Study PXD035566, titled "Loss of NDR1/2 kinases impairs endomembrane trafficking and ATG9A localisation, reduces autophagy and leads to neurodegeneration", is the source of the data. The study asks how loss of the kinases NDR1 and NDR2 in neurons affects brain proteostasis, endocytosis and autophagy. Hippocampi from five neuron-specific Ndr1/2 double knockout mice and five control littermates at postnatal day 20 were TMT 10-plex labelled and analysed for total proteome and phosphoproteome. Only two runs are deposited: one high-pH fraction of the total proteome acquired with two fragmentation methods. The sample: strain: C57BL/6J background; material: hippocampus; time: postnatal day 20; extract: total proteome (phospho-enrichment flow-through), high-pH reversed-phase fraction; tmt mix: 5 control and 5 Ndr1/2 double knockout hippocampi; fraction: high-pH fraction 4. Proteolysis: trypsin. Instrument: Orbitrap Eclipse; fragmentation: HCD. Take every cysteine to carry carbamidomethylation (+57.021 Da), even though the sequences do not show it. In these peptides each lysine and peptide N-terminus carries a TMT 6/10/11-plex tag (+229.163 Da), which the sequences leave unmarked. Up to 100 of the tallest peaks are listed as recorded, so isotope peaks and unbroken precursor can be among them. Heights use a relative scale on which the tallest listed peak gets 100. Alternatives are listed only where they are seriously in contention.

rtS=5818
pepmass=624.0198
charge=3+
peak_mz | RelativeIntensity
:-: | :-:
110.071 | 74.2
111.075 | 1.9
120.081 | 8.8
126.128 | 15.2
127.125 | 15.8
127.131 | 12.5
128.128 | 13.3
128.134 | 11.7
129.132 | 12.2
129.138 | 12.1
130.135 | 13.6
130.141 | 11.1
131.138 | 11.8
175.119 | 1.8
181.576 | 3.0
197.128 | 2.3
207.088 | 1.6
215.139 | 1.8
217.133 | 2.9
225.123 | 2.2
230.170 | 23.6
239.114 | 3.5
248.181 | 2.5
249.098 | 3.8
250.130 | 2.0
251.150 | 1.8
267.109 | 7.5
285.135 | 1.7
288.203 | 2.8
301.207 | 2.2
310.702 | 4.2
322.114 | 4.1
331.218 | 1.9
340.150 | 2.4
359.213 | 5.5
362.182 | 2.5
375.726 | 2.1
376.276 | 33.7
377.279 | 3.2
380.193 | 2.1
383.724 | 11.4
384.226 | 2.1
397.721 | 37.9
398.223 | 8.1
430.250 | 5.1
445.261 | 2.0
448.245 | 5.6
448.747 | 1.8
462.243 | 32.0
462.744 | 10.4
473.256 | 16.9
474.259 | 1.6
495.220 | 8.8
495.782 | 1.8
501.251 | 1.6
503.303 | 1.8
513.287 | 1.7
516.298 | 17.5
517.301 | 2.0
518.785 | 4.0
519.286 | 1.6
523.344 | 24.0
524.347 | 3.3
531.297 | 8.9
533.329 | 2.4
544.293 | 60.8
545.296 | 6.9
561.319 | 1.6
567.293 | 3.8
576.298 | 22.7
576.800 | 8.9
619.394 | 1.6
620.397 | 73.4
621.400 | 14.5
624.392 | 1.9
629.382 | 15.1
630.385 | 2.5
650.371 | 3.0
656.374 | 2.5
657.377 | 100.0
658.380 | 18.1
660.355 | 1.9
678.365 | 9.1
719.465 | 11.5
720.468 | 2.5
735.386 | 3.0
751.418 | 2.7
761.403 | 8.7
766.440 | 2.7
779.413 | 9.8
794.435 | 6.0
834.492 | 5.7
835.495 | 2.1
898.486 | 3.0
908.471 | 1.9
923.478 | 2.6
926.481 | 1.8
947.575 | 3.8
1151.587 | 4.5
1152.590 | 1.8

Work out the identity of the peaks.
immonium H	110.071
immonium H isotope	111.075
immonium F	120.081
tag reporter	126.128
tag reporter	127.125
tag reporter	127.131
tag reporter	128.128
tag reporter	128.134
tag reporter	129.132
tag reporter	129.138
tag reporter	130.135
tag reporter	130.141
tag reporter	131.138
int. VP	197.128
tag ion	230.170
int. HE-CO	239.114
int. HE-H2O	249.098
int. LH	251.150
int. HE	267.109
y3++	310.702
a1	331.218
b1	359.213
int. LHE-H2O	362.182
y1	376.276
y1 isotope	377.279
int. LHE	380.193
b5++	397.721
b5++ isotope	398.223
a2	445.261
b6++	462.243
b6++ isotope	462.744
b2	473.256
b2 isotope	474.259
int. HELD	495.220
a3	516.298
a3 isotope	517.301
b7++	518.785
b7++ isotope	519.286
y2	523.344
y2 isotope	524.347
b3	544.293
b3 isotope	545.296
b8-H2O++	567.293
b8++	576.298
b8++ isotope	576.800
y3	620.397
y3 isotope	621.400
a4	629.382
a4 isotope	630.385
b4	657.377
b4 isotope	658.380
y4	719.465
y4 isotope	720.468
a5	766.440
b5	794.435
y5	834.492
y5 isotope	835.495
b6	923.478
y6	947.575
b8	1151.587
b8 isotope	1152.590

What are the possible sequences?
1) ENALHELDVPFK (99%)

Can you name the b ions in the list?
b1, b2, b3, b4, b5, b6, b7 and b8.